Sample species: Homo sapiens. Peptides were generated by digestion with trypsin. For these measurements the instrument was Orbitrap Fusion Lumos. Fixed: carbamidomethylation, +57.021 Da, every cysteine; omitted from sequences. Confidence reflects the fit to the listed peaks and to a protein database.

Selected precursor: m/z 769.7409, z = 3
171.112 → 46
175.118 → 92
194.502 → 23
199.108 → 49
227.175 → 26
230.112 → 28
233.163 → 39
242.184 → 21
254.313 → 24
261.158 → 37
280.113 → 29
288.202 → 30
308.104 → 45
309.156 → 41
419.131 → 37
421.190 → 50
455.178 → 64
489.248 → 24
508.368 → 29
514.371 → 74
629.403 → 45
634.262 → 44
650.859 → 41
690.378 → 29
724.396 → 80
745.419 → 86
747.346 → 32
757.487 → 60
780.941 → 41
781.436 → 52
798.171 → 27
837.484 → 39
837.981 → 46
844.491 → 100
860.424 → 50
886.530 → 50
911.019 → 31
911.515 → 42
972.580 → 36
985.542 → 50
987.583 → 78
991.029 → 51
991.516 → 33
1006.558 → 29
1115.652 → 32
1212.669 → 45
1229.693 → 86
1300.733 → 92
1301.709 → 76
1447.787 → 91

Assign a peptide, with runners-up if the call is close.
PTQCFLLFANQTEKDIILR, confident, 99%

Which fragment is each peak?
171.112 [a2+], 175.118 [y1+], 199.108 [b2+], 227.175 [int LL], 230.112 [int TQ], 233.163 [int FL-CO], 261.158 [int FL], 280.113 [int CF-CO], 288.202 [y2+], 308.104 [int CF], 309.156 [b3-H2O+], 421.190 [int CFL], 514.371 [y4+], 629.403 [y5+], 634.262 [b5+], 650.859 [y11++], 724.396 [y12++], 747.346 [b6+], 757.487 [y6+], 780.941 [y13++], 781.436 [y13++ iso1], 837.484 [y14++], 837.981 [y14++ iso1], 860.424 [b7+], 886.530 [y7+], 911.019 [y15++], 911.515 [y15++ iso1], 987.583 [y8+], 991.029 [y16++], 1115.652 [y9+], 1212.669 [y10-NH3+], 1229.693 [y10+], 1300.733 [y11+], 1447.787 [y12+]

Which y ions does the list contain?
y1, y2, y4, y5, y6, y7, y8, y9, y10, y11, y12, y13, y14, y15 and y16.